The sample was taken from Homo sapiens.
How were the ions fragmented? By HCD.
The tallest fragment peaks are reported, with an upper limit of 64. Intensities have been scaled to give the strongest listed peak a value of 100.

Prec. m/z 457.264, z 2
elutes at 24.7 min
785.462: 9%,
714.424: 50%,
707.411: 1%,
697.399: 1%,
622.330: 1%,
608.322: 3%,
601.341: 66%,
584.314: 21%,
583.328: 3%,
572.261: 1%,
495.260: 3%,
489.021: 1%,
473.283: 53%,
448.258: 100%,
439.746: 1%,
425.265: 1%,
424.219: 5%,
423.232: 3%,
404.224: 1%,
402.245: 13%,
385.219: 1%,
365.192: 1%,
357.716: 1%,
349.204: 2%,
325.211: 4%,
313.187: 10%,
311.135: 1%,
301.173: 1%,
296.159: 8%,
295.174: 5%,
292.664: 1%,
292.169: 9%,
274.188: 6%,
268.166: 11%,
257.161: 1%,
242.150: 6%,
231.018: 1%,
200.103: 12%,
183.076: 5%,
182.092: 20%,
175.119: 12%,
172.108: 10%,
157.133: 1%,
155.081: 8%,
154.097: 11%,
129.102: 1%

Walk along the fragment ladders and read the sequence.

With m/z 457.264 and charge 2+, the precursor has a neutral mass of 912.513 Da.

The y ladder begins at 19.018 (water plus a proton) and is read from the C-terminus:
y1 175.119: +156.101 = R
y2 274.188: +99.069 = V
y3 402.245: +128.057 = Q
y4 473.283: +71.038 = A
y5 601.341: +128.058 = Q
y6 714.424: +113.083 = L/I
y7 785.462: +71.038 = A
How far from the last y ion to MH+? 128.06 = Q

Stepping through the b ions from the N-terminus, beginning from a proton (1.007):
b2 200.103: +199.096 = a gap that fits A + Q (order open)
b3 313.187: +113.084 = L/I

So the match is QAIQAQVR, and its mass works out to 912.514 Da. Telling L from I takes more than these masses.

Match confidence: 99%
Peak assignments: 448.258 = precursor-H2O++ | 601.341 = y5 | 473.283 = y4 | 714.424 = y6 | 584.314 = y5-NH3 | 182.092 = b2-H2O | 402.245 = y3 | 175.119 = y1 | 200.103 = b2 | 172.108 = a2 | 313.187 = b3 | 785.462 = y7 | 296.159 = b3-NH3 | 242.150 = IQ internal | 274.188 = y2 | 295.174 = b3-H2O | 424.219 = b4-NH3 | 183.076 = b2-NH3 | 423.232 = b4-H2O | 495.260 = b5-NH3 | 349.204 = y6-NH3++ | 257.161 = y2-NH3 | 301.173 = y5++ | 357.716 = y6++ | 292.664 = y5-NH3++ | 385.219 = y3-NH3 | 622.330 = b6-H2O | 697.399 = y6-NH3